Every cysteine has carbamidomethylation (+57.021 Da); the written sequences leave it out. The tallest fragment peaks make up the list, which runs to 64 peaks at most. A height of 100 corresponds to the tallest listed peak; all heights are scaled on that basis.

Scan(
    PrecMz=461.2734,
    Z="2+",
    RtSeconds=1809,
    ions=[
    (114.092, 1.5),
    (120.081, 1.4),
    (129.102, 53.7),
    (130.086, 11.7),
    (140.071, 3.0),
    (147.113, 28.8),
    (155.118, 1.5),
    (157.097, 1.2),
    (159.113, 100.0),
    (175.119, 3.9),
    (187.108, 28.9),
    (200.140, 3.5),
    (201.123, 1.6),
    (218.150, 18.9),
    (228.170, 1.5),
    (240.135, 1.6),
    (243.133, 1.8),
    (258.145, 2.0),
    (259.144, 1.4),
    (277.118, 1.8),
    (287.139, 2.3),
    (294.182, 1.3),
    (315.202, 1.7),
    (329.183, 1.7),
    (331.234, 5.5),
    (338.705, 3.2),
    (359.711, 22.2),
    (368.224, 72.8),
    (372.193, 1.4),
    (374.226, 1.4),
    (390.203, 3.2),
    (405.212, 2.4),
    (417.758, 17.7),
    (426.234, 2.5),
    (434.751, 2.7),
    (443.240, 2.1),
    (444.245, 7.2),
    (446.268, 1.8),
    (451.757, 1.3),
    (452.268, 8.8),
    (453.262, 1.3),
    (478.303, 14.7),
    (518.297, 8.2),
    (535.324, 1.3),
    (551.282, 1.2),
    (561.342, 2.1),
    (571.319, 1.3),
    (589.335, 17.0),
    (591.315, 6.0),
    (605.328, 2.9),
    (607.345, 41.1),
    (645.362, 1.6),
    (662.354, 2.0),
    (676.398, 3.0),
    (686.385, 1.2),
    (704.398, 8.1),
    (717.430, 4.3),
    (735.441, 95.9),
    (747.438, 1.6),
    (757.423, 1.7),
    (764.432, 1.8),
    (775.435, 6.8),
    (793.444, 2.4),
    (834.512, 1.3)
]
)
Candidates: {"SVKEFLAK": "confident"}
Modifications: none; Chemical formula: C43H72N10O12; Theoretical neutral mass: 920.5331 Da; Error: -0.9 ppm; Share of listed intensity explained: 92%; Bonds covered: 7 of 7; Precursor neutral mass: 920.532 Da
Assigned peaks: immonium F at 120.081, y1-H2O at 129.102, y1-NH3 at 130.086, y1 at 147.113, a2 at 159.113, b2 at 187.108, y2-H2O at 200.140, y2-NH3 at 201.123, y2 at 218.150, VK internal at 228.170, KE-H2O internal at 240.135, KE internal at 258.145, EF internal at 277.118, b3 at 315.202, y3 at 331.234, y6-NH3²⁺ at 359.711, y6²⁺ at 368.224, EFL-H2O internal at 372.193, EFL internal at 390.203, KEF internal at 405.212, y7²⁺ at 417.758, b4-H2O at 426.234, b4 at 444.245, precursor-H2O²⁺ at 452.268, y4 at 478.303, KEFL internal at 518.297, y5-H2O at 589.335, b5 at 591.315, y5 at 607.345, b6-H2O at 686.385, b6 at 704.398, y6-H2O at 717.430, y6 at 735.441, a7 at 747.438, b7-H2O at 757.423, b7 at 775.435, y7 at 834.512

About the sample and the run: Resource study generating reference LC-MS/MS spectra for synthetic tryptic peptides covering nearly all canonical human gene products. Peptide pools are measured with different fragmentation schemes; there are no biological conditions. The sample: run type: standard. Fragmentation by HCD. The sample consists of synthetic peptides.